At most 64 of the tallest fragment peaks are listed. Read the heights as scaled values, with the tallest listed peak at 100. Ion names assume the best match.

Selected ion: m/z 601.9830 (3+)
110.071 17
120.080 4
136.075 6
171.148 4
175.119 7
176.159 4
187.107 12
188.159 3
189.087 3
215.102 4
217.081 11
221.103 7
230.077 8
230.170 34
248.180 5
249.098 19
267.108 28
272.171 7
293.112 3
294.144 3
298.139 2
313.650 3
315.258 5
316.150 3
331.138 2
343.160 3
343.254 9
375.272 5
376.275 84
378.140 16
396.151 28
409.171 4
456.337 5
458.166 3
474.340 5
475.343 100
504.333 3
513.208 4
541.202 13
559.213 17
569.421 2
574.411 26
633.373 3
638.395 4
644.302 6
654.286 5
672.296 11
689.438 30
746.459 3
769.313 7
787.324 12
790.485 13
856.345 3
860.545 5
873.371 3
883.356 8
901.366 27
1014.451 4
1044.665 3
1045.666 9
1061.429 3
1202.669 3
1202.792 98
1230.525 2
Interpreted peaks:
  475.343 y2
  376.275 y1
  230.170 intact tag
  689.438 y4
  396.151 b3
  267.108 b2
  901.366 b7
  574.411 y3
  249.098 b2-H2O
  559.213 b4
  110.071 imm H
  378.140 b3-H2O
  541.202 b4-H2O
  790.485 y5
  187.107 internal DV-CO
  787.324 b6
  672.296 b5
  217.081 internal TD
  883.356 b7-H2O
  230.077 internal DN
  769.313 b6-H2O
  136.075 imm Y
  644.302 a5
  654.286 b5-H2O
  215.102 internal DV
  1014.451 b8
  873.371 a7
  189.087 internal TD-CO
  343.160 internal IDN
  316.150 internal TDV
  293.112 internal EY
  1230.525 b10
  298.139 internal TDV-H2O
ID: EHEYIDNLTDVVK(+229.16)
Est. probability: 99%
PTMs: a TMT 6/10/11-plex tag on K13
Share of listed intensity explained: 71%
Cleavages seen: 11 of 12
Neutral mass: 1802.927 Da
Residues whose order the peaks leave open: E1-H2

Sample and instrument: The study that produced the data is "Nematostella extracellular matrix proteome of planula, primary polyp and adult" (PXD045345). Organism of origin: Nematostella vectensis. Experimental condition: material: decellularized mesoglea (extracellular matrix). The proteins had been digested by trypsin. Note that the instrument was Q Exactive.